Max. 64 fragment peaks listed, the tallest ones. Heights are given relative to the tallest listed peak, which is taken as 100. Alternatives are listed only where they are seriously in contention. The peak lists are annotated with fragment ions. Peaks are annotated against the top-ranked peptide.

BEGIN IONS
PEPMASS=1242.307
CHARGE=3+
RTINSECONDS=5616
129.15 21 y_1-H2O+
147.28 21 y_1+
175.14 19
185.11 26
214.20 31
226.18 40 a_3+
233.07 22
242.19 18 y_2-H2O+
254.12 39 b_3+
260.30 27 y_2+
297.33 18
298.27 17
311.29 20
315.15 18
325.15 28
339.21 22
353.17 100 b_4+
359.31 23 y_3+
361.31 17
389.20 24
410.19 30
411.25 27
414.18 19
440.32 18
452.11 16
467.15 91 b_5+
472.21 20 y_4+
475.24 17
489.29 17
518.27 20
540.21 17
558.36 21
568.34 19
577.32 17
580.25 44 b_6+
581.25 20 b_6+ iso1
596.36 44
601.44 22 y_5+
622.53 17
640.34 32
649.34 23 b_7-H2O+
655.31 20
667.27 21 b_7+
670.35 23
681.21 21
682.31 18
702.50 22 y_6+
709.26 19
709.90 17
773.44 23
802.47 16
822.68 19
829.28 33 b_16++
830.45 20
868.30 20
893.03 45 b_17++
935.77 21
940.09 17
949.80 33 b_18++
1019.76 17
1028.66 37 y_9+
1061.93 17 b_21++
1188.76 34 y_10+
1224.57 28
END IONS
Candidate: GN(-17.03)VVNLSLGFSHPVDHQLPAGITAEC(+57.02)PTQTEIVLK, 0.70; other, 0.30

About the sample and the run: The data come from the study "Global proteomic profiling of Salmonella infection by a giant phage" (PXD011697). In terms of species, the sample is from Salmonella phage SPN3US. Conditions of this sample: material: cells; medium: M9CA medium with glucose. Protease for the digest: trypsin. The experiment used Orbitrap Fusion Lumos as its mass spectrometer. The fragment scans are low resolution (about ±0.5 m/z).